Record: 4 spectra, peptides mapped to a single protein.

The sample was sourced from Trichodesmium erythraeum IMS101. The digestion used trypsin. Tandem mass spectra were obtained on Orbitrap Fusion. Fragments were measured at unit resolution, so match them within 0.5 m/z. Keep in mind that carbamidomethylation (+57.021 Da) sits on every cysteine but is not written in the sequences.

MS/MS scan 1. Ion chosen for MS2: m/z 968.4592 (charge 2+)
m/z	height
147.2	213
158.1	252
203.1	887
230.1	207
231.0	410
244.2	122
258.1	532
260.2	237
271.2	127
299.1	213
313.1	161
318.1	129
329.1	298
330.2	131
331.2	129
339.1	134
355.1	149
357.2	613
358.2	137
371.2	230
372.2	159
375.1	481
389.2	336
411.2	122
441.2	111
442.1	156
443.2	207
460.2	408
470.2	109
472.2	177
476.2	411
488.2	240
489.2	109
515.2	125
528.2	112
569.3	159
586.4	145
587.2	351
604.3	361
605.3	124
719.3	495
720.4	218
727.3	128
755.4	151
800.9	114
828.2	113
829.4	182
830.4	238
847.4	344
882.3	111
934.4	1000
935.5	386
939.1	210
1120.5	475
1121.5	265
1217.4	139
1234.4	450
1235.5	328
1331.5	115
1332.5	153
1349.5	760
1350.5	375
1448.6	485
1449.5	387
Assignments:
147.2: y1
260.2: y2
389.2: y3
476.2: y4
604.3: y5
719.3: y6
847.4: y7
934.4: y8
1120.5: y9
1234.4: y10
1349.5: y11
1448.6: y12
231.0: b2
318.1: b3
375.1: b4
488.2: b5
587.2: b6
1217.4: b11
371.2: y3-H2O
829.4: y7-H2O
830.4: y7-NH3
1331.5: y11-H2O
357.2: b4-H2O
470.2: b5-H2O
569.3: b6-H2O
203.1: a2
460.2: a5
1332.5: b12 or y11-NH3
358.2: b4-H2O iso1
605.3: y5 iso1
720.4: y6 iso1
935.5: y8 iso1
1121.5: y9 iso1
1235.5: y10 iso1
1350.5: y11 iso1
1449.5: y12 iso1
Sequence: MVSGIVDNWSQDQSEIK
Assignment confidence: 0.99

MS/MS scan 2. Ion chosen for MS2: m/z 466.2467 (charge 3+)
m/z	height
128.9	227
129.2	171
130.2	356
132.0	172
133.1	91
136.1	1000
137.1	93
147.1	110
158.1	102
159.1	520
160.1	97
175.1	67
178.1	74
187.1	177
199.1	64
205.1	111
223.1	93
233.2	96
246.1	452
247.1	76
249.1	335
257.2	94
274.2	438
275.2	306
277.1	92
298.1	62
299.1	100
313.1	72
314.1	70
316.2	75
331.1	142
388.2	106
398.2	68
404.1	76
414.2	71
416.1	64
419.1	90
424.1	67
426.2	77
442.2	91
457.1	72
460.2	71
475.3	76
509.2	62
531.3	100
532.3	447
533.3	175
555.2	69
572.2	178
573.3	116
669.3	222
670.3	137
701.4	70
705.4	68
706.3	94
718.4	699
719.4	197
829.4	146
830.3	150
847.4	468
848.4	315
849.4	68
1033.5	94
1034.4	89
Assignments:
147.1: y1
388.2: y3
475.3: y4
532.3: y5
718.4: y6
847.4: y7
1033.5: y8
277.1: b2
257.2: y2-H2O
701.4: y6-NH3
249.1: a2
136.1: Imm-Y
159.1: Imm-W
533.3: y5 iso1
719.4: y6 iso1
848.4: y7 iso1
Sequence: LYSWEWGSIKK
Assignment confidence: 0.99

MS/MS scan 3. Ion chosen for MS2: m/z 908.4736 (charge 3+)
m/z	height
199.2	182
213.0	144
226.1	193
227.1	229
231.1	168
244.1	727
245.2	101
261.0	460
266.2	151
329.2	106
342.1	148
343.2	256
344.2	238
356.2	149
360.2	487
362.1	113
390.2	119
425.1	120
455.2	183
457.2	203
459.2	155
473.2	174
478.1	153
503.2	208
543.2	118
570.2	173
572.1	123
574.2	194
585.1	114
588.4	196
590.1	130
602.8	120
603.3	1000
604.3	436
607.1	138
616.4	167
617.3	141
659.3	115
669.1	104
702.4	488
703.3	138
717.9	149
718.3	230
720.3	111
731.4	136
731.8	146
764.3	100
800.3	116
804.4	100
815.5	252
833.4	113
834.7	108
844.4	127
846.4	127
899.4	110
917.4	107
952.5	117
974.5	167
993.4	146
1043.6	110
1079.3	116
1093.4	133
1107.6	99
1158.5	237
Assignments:
244.1: y2
343.2: y3
603.3: y5
702.4: y6
815.5: y7
1043.6: y9
1158.5: y10
227.1: b2
356.2: b3
503.2: b4
616.4: b5
1093.4: b9
226.1: y2-H2O
717.9: b12-H2O²⁺
199.2: a2
604.3: y5 iso1
703.3: y6 iso1
Sequence: LLEFLTM(ox)QTETELDDLLVPYVPK
Assignment confidence: 0.99

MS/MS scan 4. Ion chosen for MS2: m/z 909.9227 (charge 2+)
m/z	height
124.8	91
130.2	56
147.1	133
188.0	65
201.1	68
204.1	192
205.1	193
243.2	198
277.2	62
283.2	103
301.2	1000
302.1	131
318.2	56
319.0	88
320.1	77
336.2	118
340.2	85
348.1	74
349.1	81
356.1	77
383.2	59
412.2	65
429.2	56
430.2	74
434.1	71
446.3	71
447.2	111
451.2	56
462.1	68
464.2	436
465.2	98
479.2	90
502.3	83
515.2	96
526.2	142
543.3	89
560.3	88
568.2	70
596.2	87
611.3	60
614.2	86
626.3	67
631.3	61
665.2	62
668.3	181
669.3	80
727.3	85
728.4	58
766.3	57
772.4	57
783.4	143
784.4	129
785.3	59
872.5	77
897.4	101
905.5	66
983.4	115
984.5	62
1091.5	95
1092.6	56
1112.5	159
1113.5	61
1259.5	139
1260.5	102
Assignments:
147.1: y1
204.1: y2
301.2: y3
464.2: y4
611.3: y5
668.3: y6
783.4: y7
983.4: y9
1112.5: y10
1259.5: y11
205.1: b2
319.0: b3
447.2: b4
560.3: b5
283.2: y3-H2O
446.3: y4-H2O
766.3: y7-NH3
872.5: y15-H2O²⁺
188.0: b2-NH3
429.2: b4-H2O
430.2: b4-NH3
543.3: b5-NH3
905.5: b8-H2O
465.2: y4 iso1
669.3: y6 iso1
984.5: y9 iso1
1113.5: y10 iso1
1260.5: y11 iso1
Sequence: GM(ox)NQLFESIDGFYPGK
Assignment confidence: 0.99

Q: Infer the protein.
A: MscS Mechanosensitive ion channel (Tery_4761, Q10VK9).

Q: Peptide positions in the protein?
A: LLEFLTMQTETELDDLLVPYVPK (143-165), LYSWEWGSIKK (250-260), MVSGIVDNWSQDQSEIK (266-282), GMNQLFESIDGFYPGK (306-321).

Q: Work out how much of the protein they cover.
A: Sequence coverage is 17% (67 of 391 residues).